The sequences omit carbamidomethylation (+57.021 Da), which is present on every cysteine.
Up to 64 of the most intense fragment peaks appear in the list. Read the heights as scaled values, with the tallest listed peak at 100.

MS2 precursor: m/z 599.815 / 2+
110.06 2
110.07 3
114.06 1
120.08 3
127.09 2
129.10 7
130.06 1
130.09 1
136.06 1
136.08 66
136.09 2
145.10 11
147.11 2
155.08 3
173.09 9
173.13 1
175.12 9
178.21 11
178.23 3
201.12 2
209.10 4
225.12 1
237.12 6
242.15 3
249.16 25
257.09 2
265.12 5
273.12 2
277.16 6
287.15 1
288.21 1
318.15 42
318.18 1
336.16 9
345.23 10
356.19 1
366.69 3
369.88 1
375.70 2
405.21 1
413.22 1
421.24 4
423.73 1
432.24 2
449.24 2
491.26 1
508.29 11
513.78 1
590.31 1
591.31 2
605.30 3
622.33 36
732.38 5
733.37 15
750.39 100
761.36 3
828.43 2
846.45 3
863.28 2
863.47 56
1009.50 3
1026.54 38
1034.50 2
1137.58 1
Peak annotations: imm Y = 136.08, a2 = 145.10, b2-H2O = 155.08, b2 = 173.09, y1 = 175.12, internal TY-CO = 237.12, internal IQ = 242.15, internal YI-CO = 249.16, internal TY = 265.12, internal YI = 277.16, y2 = 288.21, b3-H2O = 318.15, b3 = 336.16, y3 = 345.23, internal IQN = 356.19, y6^2 = 375.70, internal YIQ = 405.21, a4 = 421.24, y7-NH3^2 = 423.73, y7^2 = 432.24, b4 = 449.24, y4-NH3 = 491.26, y4 = 508.29, y8^2 = 513.78, y5-NH3 = 605.30, y5 = 622.33, y6-NH3 = 733.37, y6 = 750.39, y7-NH3 = 846.45, y7 = 863.47, y8 = 1026.54
Potential peptides: {"ATYIQNYGLR": "99%"}
Modified residues: none
Theoretical neutral mass: 1197.6142 Da
Backbone bonds with an ion: 8 of 9

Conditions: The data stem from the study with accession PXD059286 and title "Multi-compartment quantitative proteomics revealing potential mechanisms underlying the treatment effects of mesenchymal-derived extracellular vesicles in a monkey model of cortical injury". Source species: Macaca mulatta. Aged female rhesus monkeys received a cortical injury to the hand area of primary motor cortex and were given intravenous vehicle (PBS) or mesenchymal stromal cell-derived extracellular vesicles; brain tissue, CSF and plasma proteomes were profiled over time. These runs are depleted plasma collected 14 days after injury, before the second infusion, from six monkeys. Recorded for this sample: material: depleted plasma; health: cortical injury of primary motor cortex; time: 14 days after injury (before second infusion). Protease used: trypsin. The peptide ions were fragmented by HCD; the mass spectrometer was Orbitrap Fusion Lumos.